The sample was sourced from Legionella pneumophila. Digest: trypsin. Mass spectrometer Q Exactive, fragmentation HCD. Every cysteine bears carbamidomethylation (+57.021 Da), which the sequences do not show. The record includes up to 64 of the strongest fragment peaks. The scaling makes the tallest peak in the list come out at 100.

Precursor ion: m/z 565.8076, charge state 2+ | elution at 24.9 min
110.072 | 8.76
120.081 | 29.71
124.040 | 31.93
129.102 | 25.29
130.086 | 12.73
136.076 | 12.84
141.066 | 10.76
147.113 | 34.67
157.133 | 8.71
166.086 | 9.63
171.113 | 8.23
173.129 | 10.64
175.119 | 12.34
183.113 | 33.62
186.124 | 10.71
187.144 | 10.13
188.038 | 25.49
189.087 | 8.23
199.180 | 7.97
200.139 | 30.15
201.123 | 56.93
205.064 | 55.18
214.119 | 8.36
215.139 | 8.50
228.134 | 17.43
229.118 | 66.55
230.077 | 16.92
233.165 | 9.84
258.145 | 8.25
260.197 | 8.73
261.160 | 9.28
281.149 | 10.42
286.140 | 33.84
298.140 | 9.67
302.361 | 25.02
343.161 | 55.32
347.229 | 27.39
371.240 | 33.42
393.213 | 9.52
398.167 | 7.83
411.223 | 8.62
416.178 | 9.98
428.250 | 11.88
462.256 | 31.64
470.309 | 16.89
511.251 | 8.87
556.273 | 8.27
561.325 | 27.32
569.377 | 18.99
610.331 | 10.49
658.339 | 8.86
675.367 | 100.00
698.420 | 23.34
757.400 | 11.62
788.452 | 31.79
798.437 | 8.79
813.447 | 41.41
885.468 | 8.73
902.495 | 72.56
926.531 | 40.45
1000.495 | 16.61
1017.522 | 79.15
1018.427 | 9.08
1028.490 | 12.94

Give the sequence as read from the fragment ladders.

A precursor at m/z 565.8076 with charge 2+ means a neutral mass of 1129.601 Da.

y series | from C-terminus | start H2O + H+ (19.018):
y1 147.113: +128.095 = K
y2 260.197: +113.084 = L/I
y3 347.229: +87.032 = S
y4 462.256: +115.027 = D
y5 561.325: +99.069 = V
y6 675.367: +114.042 = N
y7 788.452: +113.085 = L/I
y8 902.495: +114.043 = N
y9 1017.522: +115.027 = D
What is left from the last y ion to MH+: 113.09 = L/I

For the b series, read from the N-terminus and start from a proton (1.007):
b2 229.118: +228.111 = a gap consistent with D + L/I, or E + V, or M + P
b3 343.161: +114.043 = N

Spectrum assigned to IDNINVDSIK (calc. 1129.598 Da). Note that the steps do not separate L from I.

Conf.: very high
Fragment ions: y1-H2O 129.10; y1-NH3 130.09; y1 147.11; int NV-CO 186.12; int NI-CO 200.14; a2 201.12; int NV 214.12; int NI 228.13; b2 229.12; int DN 230.08; y2 260.20; b3 343.16; y3 347.23; int NVDS 416.18; y4 462.26; y5 561.33; y6-NH3 658.34; y6 675.37; y7 788.45; y8-NH3 885.47; y8 902.50; y9-NH3 1000.50; y9 1017.52